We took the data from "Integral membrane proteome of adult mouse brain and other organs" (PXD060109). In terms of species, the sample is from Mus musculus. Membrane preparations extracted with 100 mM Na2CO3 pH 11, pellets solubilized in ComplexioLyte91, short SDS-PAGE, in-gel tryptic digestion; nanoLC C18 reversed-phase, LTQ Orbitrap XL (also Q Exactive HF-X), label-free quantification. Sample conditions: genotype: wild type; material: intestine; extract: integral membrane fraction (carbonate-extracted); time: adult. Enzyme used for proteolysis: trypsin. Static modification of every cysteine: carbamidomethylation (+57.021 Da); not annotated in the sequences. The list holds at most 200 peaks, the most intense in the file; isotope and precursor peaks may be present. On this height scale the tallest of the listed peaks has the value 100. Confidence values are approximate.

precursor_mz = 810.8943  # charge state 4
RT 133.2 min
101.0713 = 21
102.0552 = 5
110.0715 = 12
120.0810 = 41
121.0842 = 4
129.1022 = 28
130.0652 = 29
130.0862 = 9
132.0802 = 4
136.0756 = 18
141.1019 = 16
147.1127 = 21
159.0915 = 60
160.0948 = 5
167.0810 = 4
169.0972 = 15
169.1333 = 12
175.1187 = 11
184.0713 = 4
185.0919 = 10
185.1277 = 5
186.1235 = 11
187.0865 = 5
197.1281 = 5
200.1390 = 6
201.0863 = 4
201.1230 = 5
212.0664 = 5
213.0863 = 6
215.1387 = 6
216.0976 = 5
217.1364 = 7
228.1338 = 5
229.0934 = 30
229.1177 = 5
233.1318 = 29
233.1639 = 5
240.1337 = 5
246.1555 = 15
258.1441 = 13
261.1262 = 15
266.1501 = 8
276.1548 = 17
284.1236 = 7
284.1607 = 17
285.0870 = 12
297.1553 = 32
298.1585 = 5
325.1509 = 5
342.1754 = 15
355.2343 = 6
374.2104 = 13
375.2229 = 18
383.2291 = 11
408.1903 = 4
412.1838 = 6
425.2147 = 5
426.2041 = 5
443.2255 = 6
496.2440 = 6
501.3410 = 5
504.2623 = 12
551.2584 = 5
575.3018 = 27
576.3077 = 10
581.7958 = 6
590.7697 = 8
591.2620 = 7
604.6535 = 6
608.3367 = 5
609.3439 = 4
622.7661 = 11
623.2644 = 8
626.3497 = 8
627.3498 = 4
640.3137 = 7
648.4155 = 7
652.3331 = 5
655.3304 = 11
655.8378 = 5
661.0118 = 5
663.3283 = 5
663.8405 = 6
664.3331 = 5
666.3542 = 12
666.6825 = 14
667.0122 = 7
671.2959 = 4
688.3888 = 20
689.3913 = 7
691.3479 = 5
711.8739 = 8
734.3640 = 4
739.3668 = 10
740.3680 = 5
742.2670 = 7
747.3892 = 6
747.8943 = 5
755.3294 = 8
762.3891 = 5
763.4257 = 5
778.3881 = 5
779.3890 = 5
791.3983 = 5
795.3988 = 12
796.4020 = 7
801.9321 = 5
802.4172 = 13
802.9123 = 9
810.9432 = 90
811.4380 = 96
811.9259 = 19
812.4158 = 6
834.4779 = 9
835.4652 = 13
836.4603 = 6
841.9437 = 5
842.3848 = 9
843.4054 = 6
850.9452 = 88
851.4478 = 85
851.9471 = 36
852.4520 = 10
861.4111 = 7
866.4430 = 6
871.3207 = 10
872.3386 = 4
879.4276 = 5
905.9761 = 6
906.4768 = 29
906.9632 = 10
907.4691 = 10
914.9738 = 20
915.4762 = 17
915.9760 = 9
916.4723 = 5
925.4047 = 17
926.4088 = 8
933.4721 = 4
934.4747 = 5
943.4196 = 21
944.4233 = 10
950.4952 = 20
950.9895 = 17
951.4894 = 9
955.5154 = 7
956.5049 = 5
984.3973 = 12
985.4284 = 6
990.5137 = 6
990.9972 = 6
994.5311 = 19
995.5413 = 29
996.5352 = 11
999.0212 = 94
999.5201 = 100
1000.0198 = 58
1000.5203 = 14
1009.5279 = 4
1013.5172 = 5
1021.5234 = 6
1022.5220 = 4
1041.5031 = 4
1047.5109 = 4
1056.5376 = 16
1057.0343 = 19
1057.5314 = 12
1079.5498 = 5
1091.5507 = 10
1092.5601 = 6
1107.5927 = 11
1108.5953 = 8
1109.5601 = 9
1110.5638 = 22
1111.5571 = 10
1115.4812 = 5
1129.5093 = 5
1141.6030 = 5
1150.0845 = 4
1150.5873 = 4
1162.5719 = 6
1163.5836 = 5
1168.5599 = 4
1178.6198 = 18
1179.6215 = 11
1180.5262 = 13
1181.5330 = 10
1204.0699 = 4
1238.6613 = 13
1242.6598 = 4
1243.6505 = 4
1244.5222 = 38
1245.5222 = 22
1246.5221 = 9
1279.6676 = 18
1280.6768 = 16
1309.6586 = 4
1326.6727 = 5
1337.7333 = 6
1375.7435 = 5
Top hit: M[+15.9949]LIEHDSTWDPAQPPRDLTDAFLAEVEK
Confidence: almost certain
Modified residues: oxidation on M1
Elemental formula: C143H218N36O48S
Mass error: +1.1 ppm
Protein match: Cytochrome P450 (Cyp2d26, A0A0R4IZY2)
Neutral mass: 3239.548 Da
Marked peaks: {"147.1127": "y1+", "276.1548": "y2+", "375.2229": "y3+", "504.2623": "y4+", "575.3018": "y5+", "688.3888": "y6+", "835.4652": "y7+", "1021.5234": "y9+", "802.4172": "y14++", "850.9452": "y15++", "914.9738": "y16++", "950.4952": "y17++", "999.0212": "y18++", "666.3542": "y18+++", "1056.5376": "y19++", "261.1262": "b2+", "374.2104": "b3+", "640.3137": "b5+", "755.3294": "b6+", "943.4196": "b8+", "1129.5093": "b9+", "1244.5222": "b10+", "622.7661": "b10++", "671.2959": "b11++", "129.1022": "y1-H2O+", "130.0862": "y1-NH3+", "258.1441": "y2-H2O+", "841.9437": "y15-H2O++", "905.9761": "y16-H2O++", "990.5137": "y18-NH3++", "197.1281": "b2-CH4SO+", "925.4047": "b8-H2O+", "1180.5262": "b10-CH4SO+", "233.1318": "a2+", "141.1019": "int. PA-CO", "169.0972": "int. PA", "185.0919": "int. DP-CO", "185.1277": "int. LA", "201.0863": "int. AE", "201.1230": "int. DL-CO", "213.0863": "int. DP", "215.1387": "int. LT", "229.1177": "int. DL", "284.1236": "int. DPA", "297.1553": "int. PAQ", "412.1838": "int. DPAQ", "101.0713": "imm(Q)", "102.0552": "imm(E)", "110.0715": "imm(H)", "120.0810": "imm(F)", "159.0915": "imm(W)", "121.0842": "imm(F) 13C", "160.0948": "imm(W) 13C", "298.1585": "int. PAQ 13C", "576.3077": "y5+ 13C", "623.2644": "b10++ 13C", "666.6825": "y18+++ 13C", "667.0122": "y18+++ 13C2", "689.3913": "y6+ 13C", "802.9123": "y14++ 13C", "851.4478": "y15++ 13C", "851.9471": "y15++ 13C2", "852.4520": "y15++ 13C3", "915.4762": "y16++ 13C", "915.9760": "y16++ 13C2", "916.4723": "y16++ 13C3", "926.4088": "b8-H2O+ 13C", "944.4233": "b8+ 13C", "950.9895": "y17++ 13C", "951.4894": "y17++ 13C2", "999.5201": "y18++ 13C", "1000.0198": "y18++ 13C2", "1000.5203": "y18++ 13C3", "1022.5220": "y9+ 13C", "1057.0343": "y19++ 13C", "1057.5314": "y19++ 13C2", "1181.5330": "b10-CH4SO+ 13C", "1245.5222": "b10+ 13C", "1246.5221": "b10+ 13C2"}